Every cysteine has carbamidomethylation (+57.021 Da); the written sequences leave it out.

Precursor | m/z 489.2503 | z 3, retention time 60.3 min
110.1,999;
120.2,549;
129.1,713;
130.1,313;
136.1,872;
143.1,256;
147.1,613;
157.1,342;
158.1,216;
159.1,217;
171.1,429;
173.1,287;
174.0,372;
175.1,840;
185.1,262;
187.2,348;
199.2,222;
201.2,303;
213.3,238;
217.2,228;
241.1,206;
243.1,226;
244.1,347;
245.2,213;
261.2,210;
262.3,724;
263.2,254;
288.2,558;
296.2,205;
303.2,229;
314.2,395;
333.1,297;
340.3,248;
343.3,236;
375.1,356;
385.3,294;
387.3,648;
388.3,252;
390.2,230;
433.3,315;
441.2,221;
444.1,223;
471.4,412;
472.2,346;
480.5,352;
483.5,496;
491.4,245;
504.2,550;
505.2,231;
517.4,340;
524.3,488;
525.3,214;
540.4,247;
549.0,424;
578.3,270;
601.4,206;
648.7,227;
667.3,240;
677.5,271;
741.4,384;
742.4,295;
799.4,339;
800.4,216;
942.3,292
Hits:
1. RFEAYGW(diox)HVIR, probability 0.90
Modifications: dioxidation on W7; Molecular formula: C68H96N20O17; Theoretical neutral mass: 1464.7262 Da; Matched intensity: 43%; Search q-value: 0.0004; Residues whose order the peaks leave open: R1-E3, G6-W7
Identified fragments:
immonium H 110.1
immonium F 120.2
a1 129.1
immonium Y 136.1
y1-H2O 157.1
y1 175.1
b3^2+ 217.2
y2 288.2
y3 387.3
b3 433.3
precursor-H2O^3+ 483.5
b4 504.2
b4 isotope 505.2
y8^2+ 517.4
y4 524.3
y4 isotope 525.3
b8^2+ 540.4
b5 667.3
y6 799.4
y6 isotope 800.4
b7 942.3

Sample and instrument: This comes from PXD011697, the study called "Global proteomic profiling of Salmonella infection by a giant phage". The sample originates from Salmonella phage SPN3US. Conditions of this sample: material: cells; medium: M9CA medium with glucose. Digestion enzyme: trypsin. MS/MS acquired on Orbitrap Fusion Lumos. Fragment m/z values are accurate only to about 0.5.